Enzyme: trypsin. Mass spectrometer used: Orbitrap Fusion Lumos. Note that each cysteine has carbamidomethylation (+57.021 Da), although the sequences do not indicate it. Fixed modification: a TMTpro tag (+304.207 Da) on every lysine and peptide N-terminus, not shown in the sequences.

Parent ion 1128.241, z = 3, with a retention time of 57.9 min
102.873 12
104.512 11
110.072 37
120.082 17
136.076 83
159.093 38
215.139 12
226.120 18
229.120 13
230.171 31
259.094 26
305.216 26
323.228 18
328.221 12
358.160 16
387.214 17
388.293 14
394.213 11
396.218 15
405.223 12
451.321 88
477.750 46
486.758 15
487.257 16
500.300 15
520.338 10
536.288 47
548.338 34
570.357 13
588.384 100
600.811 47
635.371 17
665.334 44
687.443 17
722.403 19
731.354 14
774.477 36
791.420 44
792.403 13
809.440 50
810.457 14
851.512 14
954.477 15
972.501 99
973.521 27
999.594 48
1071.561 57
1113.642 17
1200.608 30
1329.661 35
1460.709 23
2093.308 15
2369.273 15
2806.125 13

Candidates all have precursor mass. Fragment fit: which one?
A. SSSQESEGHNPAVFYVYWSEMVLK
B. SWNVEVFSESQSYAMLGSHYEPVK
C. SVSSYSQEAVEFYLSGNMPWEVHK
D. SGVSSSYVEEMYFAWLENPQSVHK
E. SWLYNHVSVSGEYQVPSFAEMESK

D

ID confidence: near certain, 99%
Assigned peaks:
y2: 588.384
b7: 972.501
y1: 451.321
imm(Y): 136.076
b8: 1071.561
b6: 809.440
y6: 999.594
b6-H2O: 791.420
imm(W): 159.093
imm(H): 110.072
y4: 774.477
b10: 1329.661
b3: 548.338
b9: 1200.608
intact tag: 305.216
internal EE: 259.094
b11: 1460.709
b5: 722.403
internal PQ: 226.120
y7: 1113.642
b4: 635.371
imm(F): 120.082
y3: 687.443
internal VEE: 358.160
b7-H2O: 954.477
y6++: 500.300
internal VE: 229.120
a3: 520.338